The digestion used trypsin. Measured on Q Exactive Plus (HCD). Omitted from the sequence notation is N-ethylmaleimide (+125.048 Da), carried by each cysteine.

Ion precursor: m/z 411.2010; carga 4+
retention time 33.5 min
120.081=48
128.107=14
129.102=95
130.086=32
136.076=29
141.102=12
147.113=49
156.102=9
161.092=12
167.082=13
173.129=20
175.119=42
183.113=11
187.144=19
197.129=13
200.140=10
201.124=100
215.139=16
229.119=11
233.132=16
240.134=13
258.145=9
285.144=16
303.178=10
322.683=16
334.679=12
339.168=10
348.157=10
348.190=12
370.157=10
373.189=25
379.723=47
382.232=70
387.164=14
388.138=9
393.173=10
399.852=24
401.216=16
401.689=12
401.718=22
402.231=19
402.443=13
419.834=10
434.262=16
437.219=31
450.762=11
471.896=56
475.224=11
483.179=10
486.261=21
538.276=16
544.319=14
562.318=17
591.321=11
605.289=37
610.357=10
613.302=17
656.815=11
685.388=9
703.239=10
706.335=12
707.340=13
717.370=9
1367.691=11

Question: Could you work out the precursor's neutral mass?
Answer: Using (m/z − 1.00728) × 4, the mass is 1640.775 Da.

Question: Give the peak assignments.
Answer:
175.119,y1
201.124,a2
229.119,b2
285.144,y4^2+
303.178,y2
334.679,y5^2+
471.896,y12^3+
613.302,y10^2+
656.815,y11^2+
707.340,y12^2+

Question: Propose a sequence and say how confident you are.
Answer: DITSNEKGEVHEQR - near certain, 99%